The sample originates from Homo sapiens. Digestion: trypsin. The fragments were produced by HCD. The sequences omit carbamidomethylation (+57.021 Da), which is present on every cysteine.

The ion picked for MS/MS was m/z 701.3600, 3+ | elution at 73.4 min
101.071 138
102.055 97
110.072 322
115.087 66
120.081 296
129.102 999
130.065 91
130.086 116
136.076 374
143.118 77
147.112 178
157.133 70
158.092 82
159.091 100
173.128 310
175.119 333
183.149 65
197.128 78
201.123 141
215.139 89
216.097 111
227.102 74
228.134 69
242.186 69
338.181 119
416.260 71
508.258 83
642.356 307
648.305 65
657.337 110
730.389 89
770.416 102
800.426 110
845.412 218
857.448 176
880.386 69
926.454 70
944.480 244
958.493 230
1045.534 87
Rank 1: KEAAWAITNATSGGTPEQIR as its M+1 isotope 85%
Modifications: none | Calculated mass: 2100.0600 Da | Bond coverage: 9 of 19 | Neutral mass: 2101.058 Da (M+1 peak) | Stretches of unproven order: K1-A6, T8-A10, G14-T15, P16-E17, Q18-I19
Interpreted peaks:
101.071 138 imm(Q)
102.055 97 imm(E)
110.072 322 unknown
115.087 66 unknown
120.081 296 unknown
129.102 999 unknown
130.065 91 unknown
130.086 116 unknown
136.076 374 unknown
143.118 77 unknown
147.112 178 unknown
157.133 70 unknown
158.092 82 y1-NH3
159.091 100 imm(W)
173.128 310 unknown
175.119 333 y1
183.149 65 unknown
197.128 78 unknown
201.123 141 unknown
215.139 89 unknown
216.097 111 int GGT
227.102 74 unknown
228.134 69 unknown
242.186 69 unknown
338.181 119 unknown
416.260 71 y3
508.258 83 unknown
642.356 307 y5
648.305 65 unknown
657.337 110 b6
730.389 89 unknown
770.416 102 b7
800.426 110 y7
845.412 218 unknown
857.448 176 y8
880.386 69 unknown
926.454 70 unknown
944.480 244 y9
958.493 230 unknown
1045.534 87 y10